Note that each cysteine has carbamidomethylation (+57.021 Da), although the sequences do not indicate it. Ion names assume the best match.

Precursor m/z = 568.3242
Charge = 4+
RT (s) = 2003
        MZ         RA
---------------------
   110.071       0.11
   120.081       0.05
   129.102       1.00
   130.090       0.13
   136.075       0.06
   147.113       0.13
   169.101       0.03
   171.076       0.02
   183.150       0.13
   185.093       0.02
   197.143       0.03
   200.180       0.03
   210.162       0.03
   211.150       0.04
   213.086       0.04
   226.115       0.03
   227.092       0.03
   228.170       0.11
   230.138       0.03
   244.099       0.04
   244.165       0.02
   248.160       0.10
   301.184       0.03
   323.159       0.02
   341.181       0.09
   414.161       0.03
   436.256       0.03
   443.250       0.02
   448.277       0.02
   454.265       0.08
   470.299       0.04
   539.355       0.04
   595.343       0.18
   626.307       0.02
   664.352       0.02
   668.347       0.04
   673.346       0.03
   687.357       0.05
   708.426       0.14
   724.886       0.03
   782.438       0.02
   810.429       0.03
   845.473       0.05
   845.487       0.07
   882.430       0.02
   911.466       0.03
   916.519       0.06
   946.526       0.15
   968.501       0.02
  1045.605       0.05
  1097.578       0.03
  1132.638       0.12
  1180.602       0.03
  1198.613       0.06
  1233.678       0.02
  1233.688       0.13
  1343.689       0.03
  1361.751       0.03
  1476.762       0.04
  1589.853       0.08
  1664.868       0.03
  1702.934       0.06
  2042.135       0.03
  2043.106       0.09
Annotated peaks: 147.113 -> y1, 248.160 -> y2, 448.277 -> y4, 595.343 -> y5, 708.426 -> y6, 845.487 -> y7, 946.526 -> y8, 1045.605 -> y9, 1132.638 -> y10, 1233.688 -> y11, 1361.751 -> y12, 1476.762 -> y13, 1589.853 -> y14, 1702.934 -> y15, 2043.106 -> y18, 228.170 -> b2, 129.102 -> y1-H2O, 210.162 -> b2-H2O, 341.181 -> int. PDK, 454.265 -> int. PDKL, 470.299 -> int. DKLL, 110.071 -> imm. H, 120.081 -> imm. F
Top candidate: KVPDKLLDQTSVTHLFSITK
Match confidence: 99%
Monoisotopic mass: 2269.2682 Da; Error: -0.2 ppm; Matched intensity: 66%; Backbone bonds with an ion: 15 of 19; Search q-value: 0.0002; Source protein: Proteasome subunit alpha type (E5676_scaffold347G001350, A0A5D3BY44); Protein positions: 55-74; Species: Cucumis melo; Measured neutral mass: 2269.268 Da; Order not shown by the fragments: K1-V2, P3-K5, S17-I18

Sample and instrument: The material is from Cucumis melo var. momordica. Sample details: material: phloem sap extracellular vesicles. The protease used was trypsin. Run on TripleTOF 5600.